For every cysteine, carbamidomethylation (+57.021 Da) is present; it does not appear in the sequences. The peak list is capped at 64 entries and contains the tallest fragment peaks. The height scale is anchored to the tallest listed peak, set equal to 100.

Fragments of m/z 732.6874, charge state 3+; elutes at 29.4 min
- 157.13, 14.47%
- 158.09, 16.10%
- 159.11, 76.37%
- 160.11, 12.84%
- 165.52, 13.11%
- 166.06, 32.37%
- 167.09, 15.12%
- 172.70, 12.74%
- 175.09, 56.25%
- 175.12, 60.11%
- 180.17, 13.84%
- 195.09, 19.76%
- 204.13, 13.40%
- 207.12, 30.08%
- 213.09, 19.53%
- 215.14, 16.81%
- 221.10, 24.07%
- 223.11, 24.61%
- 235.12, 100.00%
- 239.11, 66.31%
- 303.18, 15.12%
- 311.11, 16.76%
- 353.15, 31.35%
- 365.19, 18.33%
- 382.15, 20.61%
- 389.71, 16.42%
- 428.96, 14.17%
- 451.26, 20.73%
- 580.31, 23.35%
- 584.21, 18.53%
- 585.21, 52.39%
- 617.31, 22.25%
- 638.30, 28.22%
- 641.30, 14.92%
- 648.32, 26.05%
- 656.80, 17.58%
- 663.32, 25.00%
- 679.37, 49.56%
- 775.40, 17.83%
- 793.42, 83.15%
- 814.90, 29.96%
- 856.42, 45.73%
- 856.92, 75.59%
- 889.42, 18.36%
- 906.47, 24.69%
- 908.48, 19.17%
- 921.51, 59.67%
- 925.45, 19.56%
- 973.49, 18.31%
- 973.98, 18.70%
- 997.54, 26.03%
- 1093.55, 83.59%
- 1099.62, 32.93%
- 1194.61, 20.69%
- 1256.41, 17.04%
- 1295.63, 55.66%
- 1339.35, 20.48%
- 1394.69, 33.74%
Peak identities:
175.12,y1
451.26,y3
580.31,y4
679.37,y5
793.42,y6
921.51,y7
1093.55,y9
1295.63,y10
648.32,y10++
1394.69,y11
814.90,y13++
638.30,y15+++
158.09,y1-NH3
159.11,a2
382.15,int. PHM[Oxidation]
160.11,a2 isotope
Top hit: SVPHM[Oxidation]SFVW[Oxidation]GDKNVEYLR
Certainty: strong
PTMs: oxidation on M5 and oxidation on W9 | Precursor error: -3.0 ppm | Explained intensity: 38% | Source protein: Probable malate:quinone oxidoreductase (mqo, A5FGX2) | Residues: 115-132 | Protein's organism: Flavobacterium johnsoniae

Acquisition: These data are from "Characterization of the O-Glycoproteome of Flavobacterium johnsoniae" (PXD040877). Sample species: Flavobacterium johnsoniae UW101. Sample conditions: strain: UW101; material: soluble fraction; extract: SDS-PAGE gel bands, trypsin digest. Protease for the digest: trypsin. Acquisition was done on Orbitrap Fusion Lumos.